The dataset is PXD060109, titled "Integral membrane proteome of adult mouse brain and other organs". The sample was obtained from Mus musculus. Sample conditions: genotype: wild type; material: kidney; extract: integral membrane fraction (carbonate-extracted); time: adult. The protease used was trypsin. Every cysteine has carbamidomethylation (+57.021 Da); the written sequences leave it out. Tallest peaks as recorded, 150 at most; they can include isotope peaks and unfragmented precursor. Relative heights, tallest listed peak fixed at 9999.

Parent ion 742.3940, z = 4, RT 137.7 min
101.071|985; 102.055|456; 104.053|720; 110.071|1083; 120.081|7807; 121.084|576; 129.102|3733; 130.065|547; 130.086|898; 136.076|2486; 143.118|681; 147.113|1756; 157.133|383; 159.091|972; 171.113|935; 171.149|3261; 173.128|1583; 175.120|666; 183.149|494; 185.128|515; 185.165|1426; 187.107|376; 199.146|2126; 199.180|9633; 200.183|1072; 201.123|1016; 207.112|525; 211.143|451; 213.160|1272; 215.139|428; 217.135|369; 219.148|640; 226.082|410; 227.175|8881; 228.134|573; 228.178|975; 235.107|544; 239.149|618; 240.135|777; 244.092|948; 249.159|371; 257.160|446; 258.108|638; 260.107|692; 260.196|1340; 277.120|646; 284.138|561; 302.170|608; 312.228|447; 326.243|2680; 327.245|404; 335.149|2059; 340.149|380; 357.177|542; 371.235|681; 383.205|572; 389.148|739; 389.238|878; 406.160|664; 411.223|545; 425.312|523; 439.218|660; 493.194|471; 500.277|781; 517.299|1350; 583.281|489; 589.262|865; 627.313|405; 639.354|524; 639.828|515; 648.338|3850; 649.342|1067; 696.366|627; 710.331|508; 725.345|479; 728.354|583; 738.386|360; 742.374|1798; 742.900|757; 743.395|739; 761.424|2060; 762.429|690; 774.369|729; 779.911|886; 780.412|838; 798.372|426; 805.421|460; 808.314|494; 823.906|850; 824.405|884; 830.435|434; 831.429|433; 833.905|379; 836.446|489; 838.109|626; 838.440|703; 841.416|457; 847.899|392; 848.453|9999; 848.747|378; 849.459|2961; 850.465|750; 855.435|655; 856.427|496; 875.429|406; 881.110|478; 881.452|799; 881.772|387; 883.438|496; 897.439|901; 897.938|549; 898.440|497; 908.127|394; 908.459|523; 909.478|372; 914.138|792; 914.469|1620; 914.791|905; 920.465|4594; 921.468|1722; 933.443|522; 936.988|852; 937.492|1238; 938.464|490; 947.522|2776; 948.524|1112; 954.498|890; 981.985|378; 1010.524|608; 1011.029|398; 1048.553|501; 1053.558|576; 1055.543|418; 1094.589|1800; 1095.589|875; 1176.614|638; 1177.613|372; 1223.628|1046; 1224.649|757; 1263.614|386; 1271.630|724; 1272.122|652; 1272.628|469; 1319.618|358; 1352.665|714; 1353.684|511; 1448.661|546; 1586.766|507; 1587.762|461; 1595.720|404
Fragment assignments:
- 848.453: y7
- 199.180: a2
- 227.175: b2
- 120.081: F immonium
- 648.338: y5
- 129.102: y1-H2O
- 171.149: internal VV-CO
- 849.459: y7 isotope
- 947.522: y8
- 326.243: b3
- 199.146: internal VV
- 761.424: y6
- 1094.589: y9
- 147.113: y1
- 914.469: y24 3+ isotope
- 173.128: internal IS-CO
- 185.165: internal LV-CO
- 517.299: y4
- 260.196: y2
- 213.160: internal LV
- 937.492: b17 2+ isotope
- 948.524: y8 isotope
- 200.183: a2 isotope
- 649.342: y5 isotope
- 1223.628: y10
- 201.123: internal IS
- 101.071: Q immonium
- 228.178: b2 isotope
- 171.113: internal VA
- 130.086: y1-NH3
- 389.238: y3
- 1095.589: y9 isotope
- 936.988: b17 2+
- 881.452: y23 3+ isotope
- 914.138: y24 3+
- 500.277: y4-NH3
- 850.465: y7 2nd isotope
- 389.148: internal MQE
- 1271.630: y22 2+
- 104.053: M immonium
- 1352.665: y11
- 260.107: internal MQ
- 762.429: y6 isotope
- 143.118: internal VA-CO
- 406.160: internal FEE
- 1272.122: y22 2+ isotope
- 277.120: internal FE
- 258.108: internal QE
- 1010.524: b18 2+
- 121.084: F immonium isotope
- 235.107: internal SF
- 207.112: internal SF-CO
- 425.312: b4
- 1586.766: y13
- 881.110: y23 3+
- 493.194: internal SFEE
- 1272.628: y22 2+ 2nd isotope
- 1587.762: y13 isotope
- 102.055: E immonium
- 312.228: internal LVV
- 830.435: y7-H2O
- 1055.543: y18-H2O 2+
- 327.245: b3 isotope
- 1011.029: b18 2+ isotope
- 187.107: internal VS
Best match: ILVVADNNKDGKISFEEFVSLMQELK - 0.99
Calculated monoisotopic mass: 2965.5471 Da | Mass error: -0.1 ppm | Backbone bonds with an ion: 15 of 25 | From protein: Plastin-1 (Pls1, Q3V0K9) | Residues: 59-84 | Organism: Mus musculus | Order not shown by the fragments: A5-I13, S14-F15